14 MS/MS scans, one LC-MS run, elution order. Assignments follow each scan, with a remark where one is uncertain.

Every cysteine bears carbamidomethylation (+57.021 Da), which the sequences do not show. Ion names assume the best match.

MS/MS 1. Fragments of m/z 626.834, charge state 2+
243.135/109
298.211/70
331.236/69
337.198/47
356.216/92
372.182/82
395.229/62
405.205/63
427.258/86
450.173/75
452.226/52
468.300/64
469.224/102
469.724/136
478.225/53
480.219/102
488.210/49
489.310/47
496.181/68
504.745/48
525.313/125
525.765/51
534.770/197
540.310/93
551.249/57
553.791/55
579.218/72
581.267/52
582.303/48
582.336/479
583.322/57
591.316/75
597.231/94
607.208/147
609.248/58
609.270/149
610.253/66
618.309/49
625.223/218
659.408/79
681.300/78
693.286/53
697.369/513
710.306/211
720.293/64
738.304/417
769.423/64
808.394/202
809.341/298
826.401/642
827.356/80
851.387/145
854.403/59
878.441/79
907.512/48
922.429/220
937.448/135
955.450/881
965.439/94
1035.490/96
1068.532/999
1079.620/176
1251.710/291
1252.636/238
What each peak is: no assignments
Possible peptides: unknown

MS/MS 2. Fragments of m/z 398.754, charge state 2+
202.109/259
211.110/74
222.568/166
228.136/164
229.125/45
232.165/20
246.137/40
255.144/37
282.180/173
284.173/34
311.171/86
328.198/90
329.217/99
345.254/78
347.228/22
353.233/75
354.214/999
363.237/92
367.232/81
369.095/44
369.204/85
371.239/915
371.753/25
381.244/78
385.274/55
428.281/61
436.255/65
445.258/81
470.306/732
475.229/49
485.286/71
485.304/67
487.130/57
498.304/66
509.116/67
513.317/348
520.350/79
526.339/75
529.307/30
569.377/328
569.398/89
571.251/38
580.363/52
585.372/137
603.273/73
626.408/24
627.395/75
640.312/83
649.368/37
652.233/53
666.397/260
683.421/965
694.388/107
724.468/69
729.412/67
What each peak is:
371.239	y3 +PVR
470.306	y4 +V
569.377	y5 +V
683.421	y6 +N
228.136	b2 +LN
354.214	y3-17
666.397	y6-17
211.110	b2-17
Possible peptides: {"LNVVPVR": 0.75, "something else": 0.25}

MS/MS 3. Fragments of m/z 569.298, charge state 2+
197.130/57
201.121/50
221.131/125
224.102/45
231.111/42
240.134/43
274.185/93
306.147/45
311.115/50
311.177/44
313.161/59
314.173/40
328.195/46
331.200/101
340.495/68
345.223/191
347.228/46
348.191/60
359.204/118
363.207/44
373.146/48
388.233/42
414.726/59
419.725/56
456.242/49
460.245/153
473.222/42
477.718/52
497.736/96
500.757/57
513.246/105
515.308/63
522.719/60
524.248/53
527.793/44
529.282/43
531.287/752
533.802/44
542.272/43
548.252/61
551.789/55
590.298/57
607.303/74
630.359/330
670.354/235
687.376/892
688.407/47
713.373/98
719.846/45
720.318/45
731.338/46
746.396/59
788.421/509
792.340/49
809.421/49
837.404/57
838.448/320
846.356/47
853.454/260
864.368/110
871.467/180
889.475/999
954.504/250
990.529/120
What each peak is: no assignments
Possible peptides: unidentified

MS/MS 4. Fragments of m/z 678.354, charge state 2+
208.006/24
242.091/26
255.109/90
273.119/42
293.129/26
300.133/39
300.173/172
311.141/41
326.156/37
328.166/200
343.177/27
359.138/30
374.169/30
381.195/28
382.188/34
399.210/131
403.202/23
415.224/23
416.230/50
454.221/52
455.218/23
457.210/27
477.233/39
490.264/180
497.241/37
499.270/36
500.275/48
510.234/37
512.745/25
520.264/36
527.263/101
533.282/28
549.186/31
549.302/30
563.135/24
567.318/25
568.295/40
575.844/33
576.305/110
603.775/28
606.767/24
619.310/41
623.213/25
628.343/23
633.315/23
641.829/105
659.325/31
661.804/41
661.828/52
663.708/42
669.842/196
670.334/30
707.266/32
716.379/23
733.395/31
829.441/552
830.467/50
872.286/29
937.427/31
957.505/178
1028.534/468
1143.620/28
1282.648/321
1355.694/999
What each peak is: no assignments
Possible peptides: unidentified

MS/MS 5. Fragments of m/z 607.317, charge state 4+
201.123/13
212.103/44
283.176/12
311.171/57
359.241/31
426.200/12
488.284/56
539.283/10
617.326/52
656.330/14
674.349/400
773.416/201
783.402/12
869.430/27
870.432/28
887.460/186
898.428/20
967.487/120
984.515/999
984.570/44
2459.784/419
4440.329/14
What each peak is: no assignments
Possible peptides: unknown
Some peaks fit a peptide that may have been co-isolated: DIPNVGEEALR, charge 2, m/z 606.81; its peaks: y3 359.241, y4 488.284, b5 539.283, y5 617.326, y6 674.349, y7 773.416, y8 887.460, y9 984.515

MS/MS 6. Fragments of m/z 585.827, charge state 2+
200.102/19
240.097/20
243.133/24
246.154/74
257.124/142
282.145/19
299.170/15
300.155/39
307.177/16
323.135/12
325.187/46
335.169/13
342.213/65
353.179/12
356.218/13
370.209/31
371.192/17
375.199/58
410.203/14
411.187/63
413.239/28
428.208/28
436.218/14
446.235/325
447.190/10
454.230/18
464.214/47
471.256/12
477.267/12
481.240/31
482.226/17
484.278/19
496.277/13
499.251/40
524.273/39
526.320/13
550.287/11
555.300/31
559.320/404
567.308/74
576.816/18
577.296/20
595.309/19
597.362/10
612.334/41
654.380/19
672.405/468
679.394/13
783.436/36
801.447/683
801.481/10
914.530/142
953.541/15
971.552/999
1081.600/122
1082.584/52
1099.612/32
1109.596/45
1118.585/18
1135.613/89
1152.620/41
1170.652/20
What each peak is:
246.154	y2 +AR
375.199	y3 +E
446.235	y4 +A
559.320	y5 +I
672.405	y6 +L
801.447	y7 +E
914.530	y8 +L
971.552	y9 +G
1099.612	y10 +Q
200.102	b2 +AQ
257.124	b3 +G
370.209	b4 +L
499.251	b5 +E
612.334	b6 +L
783.436	y7-18
953.541	y9-18
1081.600	y10-18
1082.584	y10-17
240.097	b3-17
353.179	b4-17
481.240	b5-18
482.226	b5-17
595.309	b6-17
342.213	a4
471.256	a5
576.816	precursor-18^2+
1170.652	precursor
243.133	internal-LE
282.145	internal-GLE-18
299.170	internal-QGL
300.155	internal-GLE
356.218	internal-LEL
413.239	internal-GLEL
Possible peptides: {"AQGLELIAEAR": 0.90}

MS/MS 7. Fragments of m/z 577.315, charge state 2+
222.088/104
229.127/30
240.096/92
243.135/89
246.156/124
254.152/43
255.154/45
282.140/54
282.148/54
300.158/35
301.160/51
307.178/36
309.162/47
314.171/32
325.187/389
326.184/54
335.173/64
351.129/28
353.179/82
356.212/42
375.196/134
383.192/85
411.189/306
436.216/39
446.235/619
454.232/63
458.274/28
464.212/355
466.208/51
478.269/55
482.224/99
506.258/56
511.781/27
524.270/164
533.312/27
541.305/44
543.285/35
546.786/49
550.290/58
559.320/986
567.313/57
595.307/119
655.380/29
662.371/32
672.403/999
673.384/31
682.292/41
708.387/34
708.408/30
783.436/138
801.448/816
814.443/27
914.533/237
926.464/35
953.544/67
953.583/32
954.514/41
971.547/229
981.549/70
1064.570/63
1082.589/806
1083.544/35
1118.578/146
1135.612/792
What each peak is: no assignments
Possible peptides: no peptide assigned

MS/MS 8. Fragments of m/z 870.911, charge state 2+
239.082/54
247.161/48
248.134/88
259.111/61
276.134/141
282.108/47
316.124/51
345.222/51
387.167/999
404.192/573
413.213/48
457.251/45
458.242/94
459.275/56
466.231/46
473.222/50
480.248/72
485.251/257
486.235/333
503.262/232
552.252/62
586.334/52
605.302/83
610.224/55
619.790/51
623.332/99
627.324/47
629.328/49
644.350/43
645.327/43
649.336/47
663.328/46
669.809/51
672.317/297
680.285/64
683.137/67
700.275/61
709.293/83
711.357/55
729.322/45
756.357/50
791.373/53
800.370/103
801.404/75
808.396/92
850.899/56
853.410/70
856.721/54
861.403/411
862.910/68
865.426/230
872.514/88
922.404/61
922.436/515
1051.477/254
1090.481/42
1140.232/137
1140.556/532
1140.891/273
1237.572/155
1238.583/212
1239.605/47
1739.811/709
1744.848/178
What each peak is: no assignments
Possible peptides: no peptide assigned
Some peaks fit a peptide that may have been co-isolated: QFQVWEGGGEYNVAR, charge 2, m/z 870.41; its peaks: b2 276.134, y3 345.222, b3 404.192, b4 503.262, y7 808.396, y9 922.436, y10 1051.477

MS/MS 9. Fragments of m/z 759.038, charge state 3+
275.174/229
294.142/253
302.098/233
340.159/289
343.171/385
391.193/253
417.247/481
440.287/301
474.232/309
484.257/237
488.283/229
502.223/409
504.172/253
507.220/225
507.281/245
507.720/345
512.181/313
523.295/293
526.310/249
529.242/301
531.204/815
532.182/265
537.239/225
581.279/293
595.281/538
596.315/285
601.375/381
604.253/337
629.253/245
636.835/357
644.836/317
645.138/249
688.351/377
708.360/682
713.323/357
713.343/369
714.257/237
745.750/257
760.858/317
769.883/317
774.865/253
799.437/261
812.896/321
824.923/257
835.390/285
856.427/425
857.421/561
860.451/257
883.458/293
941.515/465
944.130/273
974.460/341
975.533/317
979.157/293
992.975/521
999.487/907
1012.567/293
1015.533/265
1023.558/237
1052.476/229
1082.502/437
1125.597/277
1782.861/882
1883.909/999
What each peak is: no assignments
Possible peptides: none found

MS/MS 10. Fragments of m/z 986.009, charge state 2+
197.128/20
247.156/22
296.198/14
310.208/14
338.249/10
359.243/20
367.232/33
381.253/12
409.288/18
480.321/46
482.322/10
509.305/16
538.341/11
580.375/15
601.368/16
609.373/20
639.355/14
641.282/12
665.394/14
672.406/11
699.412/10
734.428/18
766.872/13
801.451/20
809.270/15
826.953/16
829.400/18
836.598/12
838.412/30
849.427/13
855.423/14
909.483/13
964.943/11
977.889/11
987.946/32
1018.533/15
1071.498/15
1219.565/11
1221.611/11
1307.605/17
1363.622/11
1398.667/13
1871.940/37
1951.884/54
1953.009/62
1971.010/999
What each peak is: no assignments
Possible peptides: no peptide assigned

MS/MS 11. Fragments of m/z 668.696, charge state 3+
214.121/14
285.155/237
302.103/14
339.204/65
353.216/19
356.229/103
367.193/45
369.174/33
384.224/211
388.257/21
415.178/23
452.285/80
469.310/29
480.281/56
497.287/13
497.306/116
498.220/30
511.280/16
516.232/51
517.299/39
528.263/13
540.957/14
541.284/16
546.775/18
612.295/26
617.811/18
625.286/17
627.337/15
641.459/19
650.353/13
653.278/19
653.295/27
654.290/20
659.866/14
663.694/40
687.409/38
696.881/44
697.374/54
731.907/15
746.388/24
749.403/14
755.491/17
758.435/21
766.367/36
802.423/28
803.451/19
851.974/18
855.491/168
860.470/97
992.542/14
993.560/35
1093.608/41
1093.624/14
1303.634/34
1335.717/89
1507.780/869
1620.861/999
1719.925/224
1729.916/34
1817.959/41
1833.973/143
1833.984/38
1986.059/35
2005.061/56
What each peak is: no assignments
Possible peptides: no peptide assigned
Some peaks fit a peptide that may have been co-isolated: GLNVLNGELTHPAVAEALGK, charge 3, m/z 668.37; its peaks: b3 285.155, b4 384.224, y4 388.257, b5 497.306, y5 517.299, y8 758.435, y9 855.491, y11 1093.608

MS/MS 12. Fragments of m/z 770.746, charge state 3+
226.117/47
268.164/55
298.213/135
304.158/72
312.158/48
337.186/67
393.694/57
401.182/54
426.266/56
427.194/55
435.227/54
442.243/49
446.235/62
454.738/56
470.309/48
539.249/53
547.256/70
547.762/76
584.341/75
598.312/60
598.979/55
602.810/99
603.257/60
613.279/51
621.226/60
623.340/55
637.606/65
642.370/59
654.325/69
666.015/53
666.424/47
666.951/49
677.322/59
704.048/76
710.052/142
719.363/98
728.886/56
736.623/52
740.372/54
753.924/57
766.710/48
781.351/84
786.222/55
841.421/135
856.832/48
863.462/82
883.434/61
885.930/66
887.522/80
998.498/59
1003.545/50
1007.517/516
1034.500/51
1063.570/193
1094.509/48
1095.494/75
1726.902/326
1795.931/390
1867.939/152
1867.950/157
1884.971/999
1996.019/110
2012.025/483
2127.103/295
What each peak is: no assignments
Possible peptides: unknown

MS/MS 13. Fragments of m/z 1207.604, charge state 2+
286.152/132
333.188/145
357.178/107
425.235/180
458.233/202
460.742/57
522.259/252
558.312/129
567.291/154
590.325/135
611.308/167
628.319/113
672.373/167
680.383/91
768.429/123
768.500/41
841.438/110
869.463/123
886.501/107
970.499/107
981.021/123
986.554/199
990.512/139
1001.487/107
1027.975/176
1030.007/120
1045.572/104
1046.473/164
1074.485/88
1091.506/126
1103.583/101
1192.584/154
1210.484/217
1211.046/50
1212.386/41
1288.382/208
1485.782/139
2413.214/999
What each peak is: no assignments
Possible peptides: unidentified

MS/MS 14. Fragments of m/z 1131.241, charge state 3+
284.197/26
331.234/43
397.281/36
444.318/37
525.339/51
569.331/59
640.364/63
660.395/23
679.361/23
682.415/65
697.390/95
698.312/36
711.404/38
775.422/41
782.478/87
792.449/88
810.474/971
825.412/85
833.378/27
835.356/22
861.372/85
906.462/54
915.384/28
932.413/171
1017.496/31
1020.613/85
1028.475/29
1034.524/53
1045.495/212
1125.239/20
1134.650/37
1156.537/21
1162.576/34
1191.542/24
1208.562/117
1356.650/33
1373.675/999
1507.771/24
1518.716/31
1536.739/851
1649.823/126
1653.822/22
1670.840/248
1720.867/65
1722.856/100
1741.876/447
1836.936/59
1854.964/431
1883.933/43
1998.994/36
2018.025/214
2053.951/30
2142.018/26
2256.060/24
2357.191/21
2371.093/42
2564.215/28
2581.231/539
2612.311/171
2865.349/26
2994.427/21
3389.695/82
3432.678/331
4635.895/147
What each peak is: no assignments
Possible peptides: not identified
Some peaks fit a peptide that may have been co-isolated: VALLQDGIPLNDSGNYAIYPNQQMDSELIAK, charge 3, m/z 1130.90; its peaks: b3 284.197, y3 331.234, b4 397.281, y4 444.318, b5 525.339, b6 640.364, y6 660.395, b7 697.390, y7 775.422, b8 810.474, y8 906.462, b10 1020.613, y9 1034.524, b11 1134.650, y10 1162.576, y12 1373.675, b15 1507.771, y13 1536.739, y14 1649.823, b16 1670.840, y15 1720.867, b17 1741.876, b18 1854.964, y16 1883.933, b19 2018.025, y19 2142.018, b22 2357.191, y21 2371.093, y23 2581.231, y27 2994.427

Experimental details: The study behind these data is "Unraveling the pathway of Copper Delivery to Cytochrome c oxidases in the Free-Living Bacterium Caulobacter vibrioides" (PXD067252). organism=Caulobacter vibrioides NA1000. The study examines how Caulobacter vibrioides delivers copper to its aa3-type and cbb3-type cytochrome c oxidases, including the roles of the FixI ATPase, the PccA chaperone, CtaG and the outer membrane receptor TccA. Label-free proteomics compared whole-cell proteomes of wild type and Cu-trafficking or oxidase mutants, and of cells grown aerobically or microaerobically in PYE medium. Sample details: strain: NA1000; material: whole cells. The enzyme used for digestion was trypsin. MS/MS acquired on timsTOF Pro.